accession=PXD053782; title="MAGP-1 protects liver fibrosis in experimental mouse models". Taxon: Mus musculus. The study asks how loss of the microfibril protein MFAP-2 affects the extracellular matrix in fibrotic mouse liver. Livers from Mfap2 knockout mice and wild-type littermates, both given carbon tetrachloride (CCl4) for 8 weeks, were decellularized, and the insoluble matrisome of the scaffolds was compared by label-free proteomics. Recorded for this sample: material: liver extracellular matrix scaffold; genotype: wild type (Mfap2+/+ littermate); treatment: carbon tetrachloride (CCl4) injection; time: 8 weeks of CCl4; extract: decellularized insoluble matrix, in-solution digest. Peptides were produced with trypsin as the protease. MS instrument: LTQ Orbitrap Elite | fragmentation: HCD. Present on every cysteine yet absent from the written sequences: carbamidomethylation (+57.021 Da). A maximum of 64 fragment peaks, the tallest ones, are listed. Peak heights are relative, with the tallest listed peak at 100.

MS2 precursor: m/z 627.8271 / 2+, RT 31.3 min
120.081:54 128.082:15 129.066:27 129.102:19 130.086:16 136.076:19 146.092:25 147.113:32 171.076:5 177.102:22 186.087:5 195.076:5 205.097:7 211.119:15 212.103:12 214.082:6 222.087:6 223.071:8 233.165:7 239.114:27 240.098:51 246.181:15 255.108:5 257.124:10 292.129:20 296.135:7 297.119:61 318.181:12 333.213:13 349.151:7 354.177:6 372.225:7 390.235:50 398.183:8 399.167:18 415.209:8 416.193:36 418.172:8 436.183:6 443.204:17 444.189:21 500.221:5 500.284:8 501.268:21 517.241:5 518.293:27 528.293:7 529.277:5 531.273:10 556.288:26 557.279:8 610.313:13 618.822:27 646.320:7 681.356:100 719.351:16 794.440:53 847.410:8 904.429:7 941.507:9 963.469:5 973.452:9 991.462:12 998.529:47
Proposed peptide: QQGFIYQGSVK
Match probability: 99%
PTMs: none
Monoisotopic mass: 1253.6404 Da
Cleavages seen: 9 of 10
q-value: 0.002
Source protein: Protein-glutamine gamma-glutamyltransferase 2 (Tgm2, P21981)
Species: Mus musculus
Neutral mass: 1253.640 Da
Peak labels: 120.081 -> imm. F, 129.102 -> y1-18, 130.086 -> y1-17, 136.076 -> imm. Y, 147.113 -> y1, 177.102 -> internal GF-28, 186.087 -> internal QG, 205.097 -> internal GF, 239.114 -> b2-18, 240.098 -> b2-17, 246.181 -> y2, 257.124 -> b2, 292.129 -> internal YQ, 296.135 -> b3-18, 297.119 -> b3-17, 318.181 -> internal GFI, 333.213 -> y3, 349.151 -> internal YQG, 372.225 -> y4-18, 390.235 -> y4, 436.183 -> internal YQGS, 443.204 -> b4-18, 444.189 -> b4-17, 500.284 -> y5-18, 501.268 -> y5-17, 518.293 -> y5, 556.288 -> b5-18, 618.822 -> precursor-18^2+, 681.356 -> y6, 719.351 -> b6-18, 794.440 -> y7, 847.410 -> b7-18, 904.429 -> b8-18, 941.507 -> y8, 991.462 -> b9-18, 998.529 -> y9